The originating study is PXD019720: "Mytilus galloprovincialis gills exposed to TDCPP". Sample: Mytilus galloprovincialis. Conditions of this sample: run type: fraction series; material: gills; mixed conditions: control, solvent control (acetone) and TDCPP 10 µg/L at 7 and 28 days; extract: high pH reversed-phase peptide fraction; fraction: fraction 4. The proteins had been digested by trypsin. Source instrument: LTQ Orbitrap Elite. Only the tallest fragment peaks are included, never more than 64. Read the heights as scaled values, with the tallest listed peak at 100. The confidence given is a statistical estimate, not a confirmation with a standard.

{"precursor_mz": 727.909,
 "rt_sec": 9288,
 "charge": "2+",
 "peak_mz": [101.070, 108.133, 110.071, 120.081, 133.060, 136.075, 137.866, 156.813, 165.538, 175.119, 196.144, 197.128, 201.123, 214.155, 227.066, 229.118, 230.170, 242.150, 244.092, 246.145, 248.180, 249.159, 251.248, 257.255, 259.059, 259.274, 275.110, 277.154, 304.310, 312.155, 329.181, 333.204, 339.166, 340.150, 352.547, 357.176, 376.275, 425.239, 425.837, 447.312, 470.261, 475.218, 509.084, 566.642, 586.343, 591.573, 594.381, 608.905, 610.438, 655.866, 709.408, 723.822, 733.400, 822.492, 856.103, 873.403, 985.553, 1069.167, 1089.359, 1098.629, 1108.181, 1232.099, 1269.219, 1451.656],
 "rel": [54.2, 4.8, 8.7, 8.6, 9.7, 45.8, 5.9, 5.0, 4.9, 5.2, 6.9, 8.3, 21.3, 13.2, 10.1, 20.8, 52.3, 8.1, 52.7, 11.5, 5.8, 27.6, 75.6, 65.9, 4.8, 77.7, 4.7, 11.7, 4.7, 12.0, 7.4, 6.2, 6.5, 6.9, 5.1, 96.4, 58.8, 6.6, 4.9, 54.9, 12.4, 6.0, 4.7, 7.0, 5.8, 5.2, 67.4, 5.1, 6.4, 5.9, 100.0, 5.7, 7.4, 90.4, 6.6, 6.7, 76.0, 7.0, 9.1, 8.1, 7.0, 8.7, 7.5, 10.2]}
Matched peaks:
  101.070 imm Q
  120.081 imm F
  136.075 imm Y
  201.123 a2
  214.155 internal QL-28
  229.118 b2
  230.170 cleaved tag
  242.150 internal QL
  244.092 internal DQ
  249.159 internal LY-28
  277.154 internal LY
  329.181 a3
  339.166 b3-18
  340.150 b3-17
  357.176 b3
  376.275 y1
  447.312 y2
  470.261 b4
  594.381 y3
  709.408 y4
  822.492 y5
  985.553 y6
  1098.629 y7
Call: IDQLYLDFAK[TMT6plex]
Conf.: 0.99
PTMs: a TMT 6/10/11-plex tag on K10
Chemical formula: C66[13C]4H108N13[15N]O19
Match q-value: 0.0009
Taxon: Mytilus galloprovincialis
Observed mass: 1453.803 Da